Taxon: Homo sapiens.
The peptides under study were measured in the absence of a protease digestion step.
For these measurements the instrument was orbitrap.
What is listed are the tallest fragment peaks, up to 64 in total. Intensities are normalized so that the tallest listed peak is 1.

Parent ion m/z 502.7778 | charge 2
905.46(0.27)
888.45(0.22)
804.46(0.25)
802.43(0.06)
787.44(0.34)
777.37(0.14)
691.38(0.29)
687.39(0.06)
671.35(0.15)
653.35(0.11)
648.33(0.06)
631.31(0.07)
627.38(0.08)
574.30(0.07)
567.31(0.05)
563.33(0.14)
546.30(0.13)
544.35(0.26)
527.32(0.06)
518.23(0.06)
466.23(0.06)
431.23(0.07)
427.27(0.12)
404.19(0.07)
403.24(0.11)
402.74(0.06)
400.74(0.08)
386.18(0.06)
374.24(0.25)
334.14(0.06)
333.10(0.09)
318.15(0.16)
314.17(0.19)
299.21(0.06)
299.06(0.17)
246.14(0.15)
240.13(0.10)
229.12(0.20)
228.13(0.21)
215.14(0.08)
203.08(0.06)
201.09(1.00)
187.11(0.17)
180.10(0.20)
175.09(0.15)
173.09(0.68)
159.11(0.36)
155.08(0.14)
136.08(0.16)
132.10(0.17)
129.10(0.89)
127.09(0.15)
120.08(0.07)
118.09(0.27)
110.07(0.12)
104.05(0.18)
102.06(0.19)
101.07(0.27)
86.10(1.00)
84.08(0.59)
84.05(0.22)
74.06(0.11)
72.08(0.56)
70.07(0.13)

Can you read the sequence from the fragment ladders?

The precursor has m/z 502.7778 and charge 2+, which gives a neutral mass of 1003.541 Da.

y series, C-terminal end first, starting from the mass of water plus a proton (19.018):
y1 118.09: +99.07 = V
y2 246.14: +128.05 = Q
y3 374.24: +128.10 = K
y5 544.35: +170.11 = a mass that would fit A + V, or G + L/I
y6 691.38: +147.03 = M(+15.99)
y7 804.46: +113.08 = L/I
Whole peptide (MH+) minus the last y ion: 200.09 = a mass that would fit A + E

b series, read from the N-terminus, beginning at a proton (1.007):
b2 201.09: +200.08 = a mass that would fit A + E
b3 314.17: +113.08 = L/I
b5 518.23: +204.06 = a mass that would fit C + T, or G + M(+15.99)
b6 631.31: +113.08 = L/I
From: last b ion; to: whole peptide (MH+ - H2O); difference: 355.23 = an unresolved gap

Across the two ladders, b 518.23 to the complement of y 544.35: 57.02 = G

Together the steps give {200.08}LM[+15.9949]GLKQV, with each open stretch written as its mass. Mass does not tell L from I, so L stands for either.

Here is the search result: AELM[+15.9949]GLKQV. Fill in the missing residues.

AE weighs 200.080, for the gap of 200.08.
Total: 1003.537 Da calculated, 1003.541 Da from the precursor.

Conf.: 99%
Peak identities: 86.10 (imm L/I); 201.09 (b2); 173.09 (a2); 84.08 (imm K-NH3); 72.08 (imm V); 787.44 (y7-NH3); 691.38 (y6); 101.07 (imm Q); 118.09 (y1); 544.35 (y5); 374.24 (y3); 804.46 (y7); 84.05 (imm E-H2O); 228.13 (y2-H2O); 229.12 (y2-NH3); 102.06 (imm E); 314.17 (b3); 104.05 (imm M); 318.15 (int(LM[+15.9949]G)); 246.14 (y2); 427.27 (int(GLKQ)); 627.38 (y6-CH4SO); 631.31 (b6); 431.23 (int(LM[+15.9949]GL)); 527.32 (y5-NH3); 402.74 (y7++); 299.21 (int(GLK)); 518.23 (b5); 567.31 (b6-CH4SO)